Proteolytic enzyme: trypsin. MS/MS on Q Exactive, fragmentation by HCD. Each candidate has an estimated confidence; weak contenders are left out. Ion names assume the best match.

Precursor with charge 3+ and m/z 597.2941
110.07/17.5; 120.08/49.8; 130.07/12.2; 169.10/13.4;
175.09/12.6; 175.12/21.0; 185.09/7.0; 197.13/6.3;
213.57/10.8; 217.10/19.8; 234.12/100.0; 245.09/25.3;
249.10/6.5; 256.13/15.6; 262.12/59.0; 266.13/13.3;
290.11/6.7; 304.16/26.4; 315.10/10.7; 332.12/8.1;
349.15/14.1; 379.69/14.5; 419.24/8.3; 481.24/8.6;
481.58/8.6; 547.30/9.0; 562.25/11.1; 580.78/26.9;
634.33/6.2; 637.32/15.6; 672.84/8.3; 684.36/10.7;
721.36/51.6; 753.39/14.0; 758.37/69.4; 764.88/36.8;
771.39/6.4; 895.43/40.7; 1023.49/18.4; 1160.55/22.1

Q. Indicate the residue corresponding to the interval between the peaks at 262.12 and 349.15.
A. Spacing 87.03 -> serine (S), residue mass 87.03.

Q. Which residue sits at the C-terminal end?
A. R = arginine.

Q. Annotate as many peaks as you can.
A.
- 110.07: imm. H
- 120.08: imm. F
- 169.10: internal-PA
- 175.12: y1
- 185.09: internal-SP
- 197.13: internal-PV
- 234.12: a2
- 245.09: b2-NH3
- 256.13: internal-SPA
- 262.12: b2
- 266.13: internal-HQ
- 304.16: y2
- 332.12: b3-NH3
- 349.15: b3
- 379.69: y6^2
- 419.24: internal-PAIH
- 481.24: y12^3
- 481.58: y12^3 13C
- 547.30: internal-PAIHQ
- 562.25: y4
- 580.78: y9^2
- 637.32: y10^2
- 672.84: y11^2
- 684.36: internal-PAIHQH
- 721.36: y12^2
- 758.37: y6
- 764.88: y13^2
- 1023.49: y8
- 1160.55: y9

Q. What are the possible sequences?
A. NFSPAIHQHPVEEER
Assignment confidence: high